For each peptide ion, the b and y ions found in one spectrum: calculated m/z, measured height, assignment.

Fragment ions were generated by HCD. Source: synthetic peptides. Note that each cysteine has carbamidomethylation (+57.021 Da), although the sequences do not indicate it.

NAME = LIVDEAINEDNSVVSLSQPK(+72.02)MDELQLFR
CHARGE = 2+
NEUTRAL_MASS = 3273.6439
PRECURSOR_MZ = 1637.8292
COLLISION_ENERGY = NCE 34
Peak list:
175.119 325 y1
435.271 191 y3
641.350 473 b6
1051.524 273 y8
1348.693 999 y10
1563.784 409 y12
1763.900 439 y14
END

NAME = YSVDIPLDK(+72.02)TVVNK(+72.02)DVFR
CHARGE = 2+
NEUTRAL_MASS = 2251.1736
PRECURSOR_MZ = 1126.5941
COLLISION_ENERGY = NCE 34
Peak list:
175.119 357 y1
251.103 260 b2
322.187 51 y2
421.256 144 y3
465.198 450 b4
536.283 49 y4
578.282 42 b5
837.957 79 y13++
850.442 169 y6
949.510 195 y7
1048.579 157 y8
1149.626 230 y9
1349.742 228 y10
1402.746 72 b12
1464.769 254 y11
1577.853 71 y12
1674.906 999 y13
END

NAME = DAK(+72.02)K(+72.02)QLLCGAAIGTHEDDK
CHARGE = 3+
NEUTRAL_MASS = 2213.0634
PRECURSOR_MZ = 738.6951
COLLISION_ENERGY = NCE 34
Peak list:
147.113 223 y1
187.071 152 b2
262.140 287 y2
322.138 27 y5++
358.185 34 b5++
377.167 86 y3
387.187 999 b3
401.172 44 y7++
414.727 22 b6++
457.714 75 y8++
471.269 26 b7++
493.233 52 y9++
506.209 147 y4
528.751 31 y10++
551.284 19 b8++
557.262 20 y11++
587.304 168 b4
643.268 249 y5
715.362 154 b5
735.885 35 b13++
744.316 175 y6
801.337 976 y7
828.446 210 b6
914.421 469 y8
941.530 63 b7
985.458 450 y9
1056.496 157 y10
1113.517 554 y11
END

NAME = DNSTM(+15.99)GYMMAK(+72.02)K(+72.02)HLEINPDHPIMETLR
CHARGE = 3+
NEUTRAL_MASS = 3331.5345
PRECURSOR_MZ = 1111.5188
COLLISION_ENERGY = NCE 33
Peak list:
175.119 299 y1
230.077 467 b2
288.203 59 y2
317.109 139 b3
389.251 198 y3
518.293 188 y4
1111.556 999 y9
1274.640 218 y20++
1356.171 76 y21++
1384.682 161 y22++
END

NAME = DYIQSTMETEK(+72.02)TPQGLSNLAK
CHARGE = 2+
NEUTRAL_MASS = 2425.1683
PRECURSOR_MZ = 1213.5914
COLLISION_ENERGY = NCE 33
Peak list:
147.113 172 y1
218.150 151 y2
279.098 577 b2
392.182 301 b3
445.277 99 y4
520.240 97 b4
532.309 264 y5
702.414 208 y7
927.526 999 y9
1028.573 410 y10
1228.690 228 y11
1458.780 128 y13
1587.822 125 y14
END

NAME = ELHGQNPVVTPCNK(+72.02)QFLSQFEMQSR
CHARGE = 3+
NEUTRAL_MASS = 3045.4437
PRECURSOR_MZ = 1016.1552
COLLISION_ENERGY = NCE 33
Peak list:
175.119 180 y1
262.151 152 y2
380.193 134 b3
388.688 75 b7++
390.210 170 y3
437.214 32 b4
438.222 38 b8++
521.250 276 y4
565.273 145 b5
650.293 179 y5
679.316 530 b6
776.369 67 b7
797.361 360 y6
875.437 311 b8
925.420 203 y7
974.505 475 b9
1012.452 999 y8
1075.553 295 b10
1125.536 494 y9
1272.604 599 y10
1400.663 278 y11
1600.779 51 y12
1714.822 45 y13
END